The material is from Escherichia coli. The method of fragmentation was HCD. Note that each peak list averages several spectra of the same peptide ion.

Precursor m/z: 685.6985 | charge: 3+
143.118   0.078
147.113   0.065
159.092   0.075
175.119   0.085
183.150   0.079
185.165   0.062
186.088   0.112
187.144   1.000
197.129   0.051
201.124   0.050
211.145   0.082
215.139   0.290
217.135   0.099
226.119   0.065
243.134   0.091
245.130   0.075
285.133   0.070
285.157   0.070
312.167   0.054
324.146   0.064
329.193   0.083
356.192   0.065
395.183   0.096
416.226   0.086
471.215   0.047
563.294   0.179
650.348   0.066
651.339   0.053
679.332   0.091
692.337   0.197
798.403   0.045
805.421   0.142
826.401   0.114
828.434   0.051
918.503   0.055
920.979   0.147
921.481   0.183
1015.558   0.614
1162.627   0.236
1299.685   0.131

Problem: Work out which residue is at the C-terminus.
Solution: R (arginine).

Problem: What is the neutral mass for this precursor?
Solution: Mass (neutral) 2054.074 Da, computed as (m/z − 1.00728) × 3.

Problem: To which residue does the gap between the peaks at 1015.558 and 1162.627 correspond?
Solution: The gap is 147.069, which matches phenylalanine (F), residue mass 147.068.

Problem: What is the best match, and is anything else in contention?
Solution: TLGQVAWHFPLIEFSPGR (confident)

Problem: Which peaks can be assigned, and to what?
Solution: 175.119: y1, 329.193: y3, 416.226: y4, 563.294: y5, 692.337: y6, 805.421: y7, 918.503: y8, 1015.558: y9, 1162.627: y10, 1299.685: y11, 650.348: y11^2, 828.434: y14^2, 920.979: y16^2, 215.139: b2, 312.167: y3-NH3, 197.129: b2-H2O, 187.144: a2, 183.150: internal PL-CO, 186.088: internal GQ, 211.145: internal PL, 217.135: internal FP-CO, 243.134: internal IE, 245.130: internal FP, 285.133: internal HF, 285.157: internal GQV, 324.146: internal WH, 356.192: internal GQVA, 395.183: internal AWH, 471.215: internal WHF, 159.092: Imm-W, 921.481: y16^2 13C

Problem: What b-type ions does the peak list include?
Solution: b2.

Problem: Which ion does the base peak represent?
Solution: The peak at m/z 187.144 belongs to a2, i.e. the first 2 residues (TL), charge 1+, minus CO.